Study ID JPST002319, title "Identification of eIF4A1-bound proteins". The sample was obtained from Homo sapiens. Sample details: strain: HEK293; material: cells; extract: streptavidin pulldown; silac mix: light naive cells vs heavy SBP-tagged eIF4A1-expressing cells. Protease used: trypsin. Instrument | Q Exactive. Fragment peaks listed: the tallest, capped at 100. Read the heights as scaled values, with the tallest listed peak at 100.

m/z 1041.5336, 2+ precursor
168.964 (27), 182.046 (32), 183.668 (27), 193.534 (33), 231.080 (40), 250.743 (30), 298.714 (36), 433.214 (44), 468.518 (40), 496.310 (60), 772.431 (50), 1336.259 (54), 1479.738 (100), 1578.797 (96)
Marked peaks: y4 496.310, y6 772.431, y12 1479.738, y13 1578.797, b4 433.214
Best candidate: ALM[+15.9949]TAVC[+57.0215]YSAIIFETPLR[+10.0083]
Estimated confidence: moderate, 75%
Precursor neutral mass: 2081.053 Da